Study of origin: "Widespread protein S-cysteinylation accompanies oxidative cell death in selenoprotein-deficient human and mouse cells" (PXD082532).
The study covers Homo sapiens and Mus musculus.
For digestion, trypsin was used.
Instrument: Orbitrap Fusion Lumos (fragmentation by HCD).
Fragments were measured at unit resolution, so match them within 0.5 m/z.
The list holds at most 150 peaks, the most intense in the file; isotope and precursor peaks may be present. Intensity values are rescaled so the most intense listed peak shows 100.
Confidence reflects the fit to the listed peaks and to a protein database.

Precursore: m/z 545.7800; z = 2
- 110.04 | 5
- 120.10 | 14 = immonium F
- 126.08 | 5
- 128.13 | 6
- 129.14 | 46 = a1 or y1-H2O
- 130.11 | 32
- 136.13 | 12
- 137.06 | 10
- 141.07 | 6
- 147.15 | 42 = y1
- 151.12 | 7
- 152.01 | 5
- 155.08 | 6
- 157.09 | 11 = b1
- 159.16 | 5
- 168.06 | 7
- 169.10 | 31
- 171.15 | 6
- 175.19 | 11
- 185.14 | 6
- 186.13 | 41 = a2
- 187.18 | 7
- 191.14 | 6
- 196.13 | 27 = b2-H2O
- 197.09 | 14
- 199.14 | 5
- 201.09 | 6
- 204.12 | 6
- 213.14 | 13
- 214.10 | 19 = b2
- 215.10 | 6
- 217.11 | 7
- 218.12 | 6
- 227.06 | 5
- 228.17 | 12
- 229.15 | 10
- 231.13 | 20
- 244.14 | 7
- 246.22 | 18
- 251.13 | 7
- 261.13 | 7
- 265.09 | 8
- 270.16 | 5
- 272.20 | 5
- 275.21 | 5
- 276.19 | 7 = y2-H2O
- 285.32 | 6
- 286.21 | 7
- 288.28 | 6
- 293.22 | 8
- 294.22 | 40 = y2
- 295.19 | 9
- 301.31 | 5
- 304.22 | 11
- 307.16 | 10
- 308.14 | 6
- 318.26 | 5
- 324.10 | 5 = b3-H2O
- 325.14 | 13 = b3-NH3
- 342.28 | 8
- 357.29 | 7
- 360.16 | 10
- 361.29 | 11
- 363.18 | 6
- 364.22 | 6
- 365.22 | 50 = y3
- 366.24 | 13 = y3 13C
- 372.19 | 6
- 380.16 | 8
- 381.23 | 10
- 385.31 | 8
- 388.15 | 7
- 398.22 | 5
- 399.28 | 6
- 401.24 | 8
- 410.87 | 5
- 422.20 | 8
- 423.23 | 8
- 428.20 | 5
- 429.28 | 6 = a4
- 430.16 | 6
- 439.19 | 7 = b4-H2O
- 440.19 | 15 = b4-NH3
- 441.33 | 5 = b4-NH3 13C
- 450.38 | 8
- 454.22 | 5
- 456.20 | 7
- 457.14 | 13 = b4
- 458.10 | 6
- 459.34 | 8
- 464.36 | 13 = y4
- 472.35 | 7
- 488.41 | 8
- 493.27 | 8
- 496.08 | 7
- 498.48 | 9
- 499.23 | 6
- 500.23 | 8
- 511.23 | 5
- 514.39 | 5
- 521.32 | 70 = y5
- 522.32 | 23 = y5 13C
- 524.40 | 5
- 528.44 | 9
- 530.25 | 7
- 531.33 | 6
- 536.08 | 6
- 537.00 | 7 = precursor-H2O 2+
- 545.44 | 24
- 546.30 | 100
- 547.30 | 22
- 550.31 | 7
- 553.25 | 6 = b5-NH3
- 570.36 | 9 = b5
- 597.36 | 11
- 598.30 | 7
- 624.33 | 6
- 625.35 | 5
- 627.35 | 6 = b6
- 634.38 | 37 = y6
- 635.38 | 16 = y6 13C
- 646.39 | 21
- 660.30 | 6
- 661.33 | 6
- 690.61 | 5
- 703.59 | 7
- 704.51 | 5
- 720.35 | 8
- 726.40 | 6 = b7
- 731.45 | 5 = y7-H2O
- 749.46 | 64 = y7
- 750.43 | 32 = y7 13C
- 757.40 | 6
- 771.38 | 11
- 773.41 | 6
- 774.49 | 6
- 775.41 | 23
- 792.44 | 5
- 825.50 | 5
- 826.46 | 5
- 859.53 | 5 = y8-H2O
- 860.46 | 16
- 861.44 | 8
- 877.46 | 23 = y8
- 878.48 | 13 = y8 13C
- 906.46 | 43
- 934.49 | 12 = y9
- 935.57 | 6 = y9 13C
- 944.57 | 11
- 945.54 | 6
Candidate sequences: {"[Acetyl]-NGQDLGVAFK": "70%"}